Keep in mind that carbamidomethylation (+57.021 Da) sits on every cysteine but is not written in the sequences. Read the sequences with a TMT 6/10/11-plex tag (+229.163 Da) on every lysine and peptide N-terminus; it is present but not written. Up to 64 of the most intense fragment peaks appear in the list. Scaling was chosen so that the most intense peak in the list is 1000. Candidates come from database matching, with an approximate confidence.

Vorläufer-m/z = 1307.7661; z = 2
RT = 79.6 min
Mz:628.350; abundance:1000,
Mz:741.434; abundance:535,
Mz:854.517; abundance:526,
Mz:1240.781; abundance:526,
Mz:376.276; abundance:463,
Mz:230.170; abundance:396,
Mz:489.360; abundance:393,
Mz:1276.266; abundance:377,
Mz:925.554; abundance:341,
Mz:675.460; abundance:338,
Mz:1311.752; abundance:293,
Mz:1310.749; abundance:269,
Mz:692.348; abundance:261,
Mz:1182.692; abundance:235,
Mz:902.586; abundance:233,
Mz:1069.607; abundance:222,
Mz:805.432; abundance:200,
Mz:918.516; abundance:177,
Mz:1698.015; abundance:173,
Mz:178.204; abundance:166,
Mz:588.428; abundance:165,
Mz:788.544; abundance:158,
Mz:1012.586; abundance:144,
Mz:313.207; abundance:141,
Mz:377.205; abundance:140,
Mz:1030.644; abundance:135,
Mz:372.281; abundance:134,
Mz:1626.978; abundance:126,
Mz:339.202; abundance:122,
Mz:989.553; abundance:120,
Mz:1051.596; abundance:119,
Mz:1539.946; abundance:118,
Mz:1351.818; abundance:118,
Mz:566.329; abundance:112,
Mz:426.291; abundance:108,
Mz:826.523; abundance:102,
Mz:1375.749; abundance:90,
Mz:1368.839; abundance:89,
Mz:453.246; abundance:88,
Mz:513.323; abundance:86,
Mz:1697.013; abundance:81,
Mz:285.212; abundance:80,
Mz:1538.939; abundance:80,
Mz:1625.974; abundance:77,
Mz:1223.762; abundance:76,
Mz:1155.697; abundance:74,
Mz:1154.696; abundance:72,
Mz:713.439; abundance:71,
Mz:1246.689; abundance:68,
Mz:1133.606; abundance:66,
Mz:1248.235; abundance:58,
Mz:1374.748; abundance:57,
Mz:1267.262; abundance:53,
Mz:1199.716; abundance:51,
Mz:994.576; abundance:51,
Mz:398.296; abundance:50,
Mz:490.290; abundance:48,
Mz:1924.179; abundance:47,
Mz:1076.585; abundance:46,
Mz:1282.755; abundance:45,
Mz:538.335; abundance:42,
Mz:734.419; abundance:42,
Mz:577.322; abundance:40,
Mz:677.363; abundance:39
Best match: M[+15.9949]ISDLIASGIQPLQNLSVLK
Conf.: almost certain
Theoretical neutral mass: 2613.5181 Da
Mass error: -0.2 ppm
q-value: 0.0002
Taxon: Mus musculus
Annotation:
230.170 → intact tag
339.202 → internal IQP
376.276 → y1
377.205 → b1
426.291 → b2-CH4SO
453.246 → internal PLQN
489.360 → y2
490.290 → b2
513.323 → b3-CH4SO
566.329 → internal PLQNL
577.322 → b3
588.428 → y3
628.350 → b4-CH4SO
675.460 → y4
692.348 → b4
741.434 → b5-CH4SO
788.544 → y5
805.432 → b5
854.517 → b6-CH4SO
902.586 → y6
918.516 → b6
925.554 → b7-CH4SO
989.553 → b7
1012.586 → b8-CH4SO
1030.644 → y7
1069.607 → b9-CH4SO
1076.585 → b8
1133.606 → b9
1182.692 → b10-CH4SO
1223.762 → y9-NH3
1240.781 → y9
1246.689 → b10
1310.749 → b11-CH4SO
1311.752 → b11-CH4SO iso1
1351.818 → y10-NH3
1368.839 → y10
1374.748 → b11
1375.749 → b11 iso1
1538.939 → y12
1539.946 → y12 iso1
1625.974 → y13
1626.978 → y13 iso1
1697.013 → y14

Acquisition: Source organism: Mus musculus. Experimental condition: run type: fraction series; material: liver; genotype: Hlcs floxed; time: 24 h fasted; tmt mix: eGFP-injected control and iCre-injected Hlcs liver knockout; fraction: 24. Enzymatic digestion was performed using trypsin. Mass spectrometer: Orbitrap Fusion Lumos. Fragmentation method: HCD.